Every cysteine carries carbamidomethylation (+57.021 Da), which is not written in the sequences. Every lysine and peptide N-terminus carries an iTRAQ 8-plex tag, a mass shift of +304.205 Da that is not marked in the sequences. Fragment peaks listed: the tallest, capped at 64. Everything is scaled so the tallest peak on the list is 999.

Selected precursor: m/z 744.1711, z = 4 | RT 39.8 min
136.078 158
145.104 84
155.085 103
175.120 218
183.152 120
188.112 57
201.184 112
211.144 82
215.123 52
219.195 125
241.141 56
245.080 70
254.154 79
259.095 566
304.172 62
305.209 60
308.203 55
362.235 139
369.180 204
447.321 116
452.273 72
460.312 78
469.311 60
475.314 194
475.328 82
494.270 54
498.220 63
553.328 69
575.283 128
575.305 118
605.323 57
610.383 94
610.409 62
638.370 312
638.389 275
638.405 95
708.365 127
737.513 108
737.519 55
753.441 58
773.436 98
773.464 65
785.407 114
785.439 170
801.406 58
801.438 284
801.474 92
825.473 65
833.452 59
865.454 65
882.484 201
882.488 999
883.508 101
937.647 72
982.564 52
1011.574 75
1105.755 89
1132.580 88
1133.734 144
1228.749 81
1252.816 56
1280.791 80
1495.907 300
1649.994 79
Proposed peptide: KLSPVFTGGPGVDEVPPIWVDR [90%]
Error: -1.1 ppm | Explained intensity: 21% | Bond coverage: 9 of 21 | Measured neutral mass: 2972.655 Da | Stretches of unproven order: L2-S3, P4-V5, F6-G9, P10-G11, V12-V15, P17-I18, W19-D21
Explained peaks:
| m/z | ion |
|---|---|
| 175.12 | y1 |
| 460.31 | b3-H2O^2+ |
| 469.31 | b3^2+ |
| 575.28 | y4 |
| 737.51 | b1 |
| 785.44 | y6 |
| 865.45 | y7-NH3 |
| 882.48 | y7 |
| 937.65 | b3 |
| 1105.76 | a5 |
| 1133.73 | b5 |
| 1495.91 | b9 |
| 1649.99 | b11 |

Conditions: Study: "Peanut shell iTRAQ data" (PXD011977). Biological source: Arachis hypogaea. The digest was prepared with trypsin. Spectra were acquired on TripleTOF 5600.